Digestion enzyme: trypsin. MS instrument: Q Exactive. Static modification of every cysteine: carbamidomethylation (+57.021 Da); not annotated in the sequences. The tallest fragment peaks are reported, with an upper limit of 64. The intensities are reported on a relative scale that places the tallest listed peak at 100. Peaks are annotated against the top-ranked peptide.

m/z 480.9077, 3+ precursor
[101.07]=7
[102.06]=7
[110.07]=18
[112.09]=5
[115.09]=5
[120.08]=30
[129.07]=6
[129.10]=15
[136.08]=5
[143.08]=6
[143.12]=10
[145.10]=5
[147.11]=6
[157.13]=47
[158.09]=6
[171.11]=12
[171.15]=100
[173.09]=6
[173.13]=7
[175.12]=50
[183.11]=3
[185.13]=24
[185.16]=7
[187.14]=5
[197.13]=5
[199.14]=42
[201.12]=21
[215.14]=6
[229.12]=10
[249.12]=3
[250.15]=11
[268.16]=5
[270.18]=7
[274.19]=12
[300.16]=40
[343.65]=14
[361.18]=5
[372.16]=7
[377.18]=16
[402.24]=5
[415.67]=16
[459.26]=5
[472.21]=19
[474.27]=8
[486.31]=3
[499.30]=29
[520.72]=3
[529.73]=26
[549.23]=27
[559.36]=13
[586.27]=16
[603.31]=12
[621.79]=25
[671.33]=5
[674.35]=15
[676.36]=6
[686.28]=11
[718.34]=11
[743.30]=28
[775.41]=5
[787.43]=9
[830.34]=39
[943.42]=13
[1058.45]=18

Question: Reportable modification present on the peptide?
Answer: None to report.

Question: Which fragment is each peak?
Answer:
mz,ion
171.15,a2+
175.12,y1+
157.13,int(AL-CO)
199.14,b2+
300.16,int(ALD)
830.34,y8+
743.30,y7+
549.23,y5+
529.73,y10++
621.79,y12++
185.13,int(AL)
201.12,int(LS)
472.21,y9++
1058.45,y10+
110.07,immonium H
377.18,y3+
415.67,y8++
586.27,y11++
343.65,y6++
943.42,y9+
171.11,int(VA)
686.28,y6+
229.12,int(LD)
143.12,int(VA-CO)
372.16,y7++
270.18,b3+
173.13,int(LS-CO)
158.09,y1-NH3+
671.33,y13++
112.09,immonium R-NH3
183.11,int(LS-H2O)
520.72,y10-H2O++

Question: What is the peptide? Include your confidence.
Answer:
- VVALDLSGHGDSDR	very high